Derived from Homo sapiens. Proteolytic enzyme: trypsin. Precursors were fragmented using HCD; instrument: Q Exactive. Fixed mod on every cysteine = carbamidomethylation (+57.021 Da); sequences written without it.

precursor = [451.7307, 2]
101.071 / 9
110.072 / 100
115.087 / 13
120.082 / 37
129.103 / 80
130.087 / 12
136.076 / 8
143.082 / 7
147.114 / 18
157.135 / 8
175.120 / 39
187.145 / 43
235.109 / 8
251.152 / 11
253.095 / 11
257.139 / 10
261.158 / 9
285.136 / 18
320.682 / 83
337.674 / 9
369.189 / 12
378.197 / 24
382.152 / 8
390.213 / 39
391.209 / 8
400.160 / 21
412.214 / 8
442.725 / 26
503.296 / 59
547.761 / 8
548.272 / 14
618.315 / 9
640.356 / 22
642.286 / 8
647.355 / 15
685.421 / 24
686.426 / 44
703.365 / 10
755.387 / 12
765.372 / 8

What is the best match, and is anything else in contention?
FDHLTNR
Confidence: confident, 99%

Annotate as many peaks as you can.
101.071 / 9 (?)
110.072 / 100 (Imm-H)
115.087 / 13 (?)
120.082 / 37 (Imm-F)
129.103 / 80 (?)
130.087 / 12 (?)
136.076 / 8 (?)
143.082 / 7 (?)
147.114 / 18 (?)
157.135 / 8 (?)
175.120 / 39 (y1)
187.145 / 43 (?)
235.109 / 8 (a2)
251.152 / 11 (int(HL))
253.095 / 11 (int(DH))
257.139 / 10 (?)
261.158 / 9 (?)
285.136 / 18 (?)
320.682 / 83 (y5 2+)
337.674 / 9 (?)
369.189 / 12 (y6-H2O 2+)
378.197 / 24 (y6 2+)
382.152 / 8 (b3-H2O)
390.213 / 39 (y3)
391.209 / 8 (?)
400.160 / 21 (b3)
412.214 / 8 (?)
442.725 / 26 (p-H2O 2+)
503.296 / 59 (y4)
547.761 / 8 (?)
548.272 / 14 (?)
618.315 / 9 (?)
640.356 / 22 (y5)
642.286 / 8 (?)
647.355 / 15 (?)
685.421 / 24 (?)
686.426 / 44 (?)
703.365 / 10 (?)
755.387 / 12 (y6)
765.372 / 8 (?)

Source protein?
Protein FAM83D (FAM83D, Q9H4H8), residues 311 to 317.

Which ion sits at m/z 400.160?
m/z 400.160 is b3: the first 3 residues (FDH), charge 1+.

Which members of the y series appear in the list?
y1, y3, y4, y5 and y6.